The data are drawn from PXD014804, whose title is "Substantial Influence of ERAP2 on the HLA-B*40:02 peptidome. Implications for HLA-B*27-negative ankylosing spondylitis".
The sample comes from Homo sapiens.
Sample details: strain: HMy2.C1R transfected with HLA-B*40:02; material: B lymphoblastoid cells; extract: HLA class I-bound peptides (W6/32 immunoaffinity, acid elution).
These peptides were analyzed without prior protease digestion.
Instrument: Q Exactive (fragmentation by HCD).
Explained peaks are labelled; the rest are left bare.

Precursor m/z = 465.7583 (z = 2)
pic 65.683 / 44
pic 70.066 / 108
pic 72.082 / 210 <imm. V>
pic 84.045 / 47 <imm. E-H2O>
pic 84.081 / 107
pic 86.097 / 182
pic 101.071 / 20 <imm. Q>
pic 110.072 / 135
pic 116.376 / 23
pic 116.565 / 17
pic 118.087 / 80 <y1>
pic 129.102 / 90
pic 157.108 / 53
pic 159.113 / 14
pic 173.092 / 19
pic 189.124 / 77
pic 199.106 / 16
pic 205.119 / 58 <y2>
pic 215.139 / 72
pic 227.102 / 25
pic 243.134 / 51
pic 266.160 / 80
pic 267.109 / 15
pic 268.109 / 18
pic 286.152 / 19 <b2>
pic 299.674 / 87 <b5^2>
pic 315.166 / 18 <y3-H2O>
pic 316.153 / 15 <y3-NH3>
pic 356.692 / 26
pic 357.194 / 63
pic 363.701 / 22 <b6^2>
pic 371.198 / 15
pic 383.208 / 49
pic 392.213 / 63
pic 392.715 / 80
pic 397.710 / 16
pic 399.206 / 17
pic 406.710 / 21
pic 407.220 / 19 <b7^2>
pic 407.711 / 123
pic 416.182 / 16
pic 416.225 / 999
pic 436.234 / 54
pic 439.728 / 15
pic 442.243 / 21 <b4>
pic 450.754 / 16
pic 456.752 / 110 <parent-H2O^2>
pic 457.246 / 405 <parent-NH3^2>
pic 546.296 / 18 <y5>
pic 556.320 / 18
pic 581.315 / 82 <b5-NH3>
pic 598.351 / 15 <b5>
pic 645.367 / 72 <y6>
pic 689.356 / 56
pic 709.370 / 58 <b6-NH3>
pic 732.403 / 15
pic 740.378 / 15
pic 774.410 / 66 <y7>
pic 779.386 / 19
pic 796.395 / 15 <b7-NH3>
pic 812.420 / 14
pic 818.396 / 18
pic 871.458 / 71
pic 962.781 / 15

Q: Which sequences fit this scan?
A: REVGRQSV
Confidence: 0.99

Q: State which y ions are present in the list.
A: y1, y2, y5, y6 and y7.

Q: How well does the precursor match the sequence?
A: Taking 465.7594 as the calculated m/z, the error equals -2.4 ppm.

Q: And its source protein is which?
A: Integrin beta-7 (ITGB7, P26010), residues 244 to 251.

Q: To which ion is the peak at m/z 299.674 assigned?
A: The signal at m/z 299.674 is annotated b5^2: the first 5 residues (REVGR), charge 2+.